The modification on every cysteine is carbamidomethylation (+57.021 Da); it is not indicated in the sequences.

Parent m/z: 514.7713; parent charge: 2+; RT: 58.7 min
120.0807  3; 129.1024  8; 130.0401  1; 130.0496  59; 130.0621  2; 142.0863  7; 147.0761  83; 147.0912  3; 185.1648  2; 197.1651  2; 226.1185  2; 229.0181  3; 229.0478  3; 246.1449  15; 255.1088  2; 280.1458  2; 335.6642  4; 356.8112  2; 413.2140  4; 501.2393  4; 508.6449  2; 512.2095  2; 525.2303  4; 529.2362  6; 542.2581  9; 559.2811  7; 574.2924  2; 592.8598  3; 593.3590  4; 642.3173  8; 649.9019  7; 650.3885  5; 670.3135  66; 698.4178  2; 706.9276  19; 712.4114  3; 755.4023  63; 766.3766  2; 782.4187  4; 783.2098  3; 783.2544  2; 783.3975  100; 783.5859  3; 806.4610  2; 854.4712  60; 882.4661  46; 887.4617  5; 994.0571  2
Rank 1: [Acetyl]-VDREQLVQ (prob. 99%)
PTMs: acetylation on the N-terminus
Theoretical neutral mass: 1027.5298 Da
Bond coverage: 6 of 7
Source protein: 14-3-3 protein gamma (YWHAG, P61981)
Protein's organism: Homo sapiens
Precursor neutral mass: 1027.528 Da
Explained peaks: b6 at 783.40; y1 at 147.08; b5 at 670.31; y6-17 at 755.40; a7 at 854.47; y1-17 at 130.05; b7 at 882.47; y2 at 246.14; b4 at 542.26; a5 at 642.32; b1 at 142.09; internal DREQ at 529.24; y7 at 887.46; b3 at 413.21; b5^2 at 335.66; b4-17 at 525.23; b6-17 at 766.38

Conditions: Source organism: Homo sapiens. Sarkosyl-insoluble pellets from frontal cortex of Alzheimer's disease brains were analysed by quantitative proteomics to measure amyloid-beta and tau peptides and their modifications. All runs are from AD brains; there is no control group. Recorded for this sample: material: frontal cortex; clinical group: Alzheimer's disease. Enzymatic digestion was performed using Lys-N. For these measurements the instrument was Orbitrap Eclipse and fragmentation was done by HCD.